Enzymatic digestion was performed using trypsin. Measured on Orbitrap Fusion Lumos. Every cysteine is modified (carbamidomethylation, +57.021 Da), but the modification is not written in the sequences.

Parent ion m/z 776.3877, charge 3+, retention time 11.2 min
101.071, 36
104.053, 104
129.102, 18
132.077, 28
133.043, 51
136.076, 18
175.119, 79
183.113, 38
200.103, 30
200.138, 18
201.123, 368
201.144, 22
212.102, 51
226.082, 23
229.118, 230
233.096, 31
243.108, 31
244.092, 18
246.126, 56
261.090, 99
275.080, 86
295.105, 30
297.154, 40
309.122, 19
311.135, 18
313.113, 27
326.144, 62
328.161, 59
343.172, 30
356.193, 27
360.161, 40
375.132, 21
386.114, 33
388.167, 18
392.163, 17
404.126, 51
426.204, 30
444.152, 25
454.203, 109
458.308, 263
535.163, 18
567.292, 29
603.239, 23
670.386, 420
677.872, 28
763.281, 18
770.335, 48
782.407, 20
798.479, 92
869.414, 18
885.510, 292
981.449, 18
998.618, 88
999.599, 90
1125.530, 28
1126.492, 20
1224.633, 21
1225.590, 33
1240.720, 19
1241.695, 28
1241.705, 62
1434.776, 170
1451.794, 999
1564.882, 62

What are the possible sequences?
{"DLMENCIPNNQLSKPDALVR": "99%"}

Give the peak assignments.
101.07 is imm(Q), 104.05 is imm(M), 133.04 is imm(C(cam)), 175.12 is y1, 201.12 is a2, 212.10 is PN internal, 226.08 is EN-H2O internal, 229.12 is b2, 233.10 is ME-CO internal, 243.11 is NQ internal, 244.09 is EN internal, 261.09 is ME internal, 275.08 is NC internal, 326.14 is PNN internal, 356.19 is NQL internal, 360.16 is b3, 375.13 is MEN internal, 386.11 is ENC-H2O internal, 388.17 is NCI internal, 404.13 is ENC internal, 454.20 is PNNQ internal, 458.31 is y4, 535.16 is MENC internal, 603.24 is b5, 670.39 is y6, 677.87 is y12++, 763.28 is b6, 798.48 is y7, 869.41 is b15-NH3++, 885.51 is y8, 1240.72 is y11, 1434.78 is y13-NH3, 1451.79 is y13, 1564.88 is y14

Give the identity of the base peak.
m/z 1451.794: y13, the last 13 residues (PNNQLSKPDALVR), charge 1+.

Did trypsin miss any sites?
It has none.

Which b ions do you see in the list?
b2, b3, b5 and b6.

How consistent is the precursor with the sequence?
The theoretical value, m/z 776.3876, yields a relative error of +0.1 ppm.